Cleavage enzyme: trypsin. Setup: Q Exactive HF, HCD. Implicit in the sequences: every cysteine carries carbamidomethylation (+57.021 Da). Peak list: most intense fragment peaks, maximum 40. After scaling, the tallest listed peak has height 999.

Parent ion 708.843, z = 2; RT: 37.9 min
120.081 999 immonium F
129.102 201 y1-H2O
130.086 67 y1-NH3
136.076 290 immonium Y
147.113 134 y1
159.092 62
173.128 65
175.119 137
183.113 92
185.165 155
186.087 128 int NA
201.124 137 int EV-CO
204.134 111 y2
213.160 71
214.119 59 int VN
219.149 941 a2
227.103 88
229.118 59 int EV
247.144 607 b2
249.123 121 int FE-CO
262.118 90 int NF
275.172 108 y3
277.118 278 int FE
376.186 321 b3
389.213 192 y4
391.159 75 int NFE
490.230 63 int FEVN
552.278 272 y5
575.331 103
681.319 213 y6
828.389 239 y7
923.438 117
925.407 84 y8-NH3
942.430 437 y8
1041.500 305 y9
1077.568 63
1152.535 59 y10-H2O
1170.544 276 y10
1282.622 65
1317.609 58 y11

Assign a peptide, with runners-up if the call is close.
VFEVNFEYNAGK
Confidence in the match: 0.99

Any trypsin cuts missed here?
Missed sites: 0.

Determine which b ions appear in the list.
b2 and b3.

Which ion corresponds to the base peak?
m/z 120.081 is due to immonium F, that is, the immonium ion of phenylalanine.

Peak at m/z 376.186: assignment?
That's b3 at m/z 376.186, in other words the first 3 residues (VFE), charge 1+.